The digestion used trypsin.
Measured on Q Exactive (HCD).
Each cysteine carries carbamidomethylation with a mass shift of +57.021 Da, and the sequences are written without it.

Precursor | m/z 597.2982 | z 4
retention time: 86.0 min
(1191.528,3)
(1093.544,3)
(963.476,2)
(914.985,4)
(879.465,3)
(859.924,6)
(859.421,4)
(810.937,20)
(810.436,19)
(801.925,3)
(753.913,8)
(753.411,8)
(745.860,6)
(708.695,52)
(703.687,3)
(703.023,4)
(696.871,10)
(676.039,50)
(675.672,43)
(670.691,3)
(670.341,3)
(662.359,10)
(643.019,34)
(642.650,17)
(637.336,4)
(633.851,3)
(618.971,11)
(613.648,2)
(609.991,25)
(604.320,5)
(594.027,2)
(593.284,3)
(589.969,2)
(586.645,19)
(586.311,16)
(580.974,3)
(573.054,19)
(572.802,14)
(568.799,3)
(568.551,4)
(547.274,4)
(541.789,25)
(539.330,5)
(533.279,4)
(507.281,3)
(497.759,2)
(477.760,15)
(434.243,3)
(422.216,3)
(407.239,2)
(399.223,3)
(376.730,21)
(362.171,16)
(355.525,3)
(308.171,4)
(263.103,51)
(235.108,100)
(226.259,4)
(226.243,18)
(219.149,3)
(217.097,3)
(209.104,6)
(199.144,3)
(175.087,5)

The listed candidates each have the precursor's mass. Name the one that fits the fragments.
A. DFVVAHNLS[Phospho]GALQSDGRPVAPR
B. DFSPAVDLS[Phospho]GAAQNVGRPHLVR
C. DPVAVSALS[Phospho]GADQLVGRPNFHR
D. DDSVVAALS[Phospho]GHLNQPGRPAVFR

DFVVAHNLS[Phospho]GALQSDGRPVAPR, labeled A. The counts of b and y ions that match are 18 for A, 2 for B, 2 for C and 0 for D.

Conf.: 99%
Annotation: 199.144 int VV | 209.104 int AH | 235.108 a2+ | 263.103 b2+ | 308.171 int VAH | 362.171 b3+ | 376.730 y7++ | 399.223 y11+++ | 407.239 int VVAH | 422.216 int VAHN | 434.243 y8++ | 477.760 y9++ | 533.279 y10-NH3++ | 539.330 y5+ | 541.789 y10++ | 547.274 b11-H3PO4++ | 572.802 prec-H3PO4++++ | 573.054 prec-H3PO4++++ isotope | 618.971 y17+++ | 633.851 y12++ | 642.650 y18+++ | 662.359 y13++ | 675.672 y19+++ | 696.871 y14-H3PO4++ | 708.695 y20+++ | 745.860 y14++ | 753.411 y15-H3PO4++ | 753.913 y15-H3PO4++ isotope | 810.436 y16-H3PO4++ | 810.937 y16-H3PO4++ isotope | 859.421 y16++ | 859.924 y16++ isotope | 963.476 y18++ | 1093.544 b11-H3PO4+ | 1191.528 b11+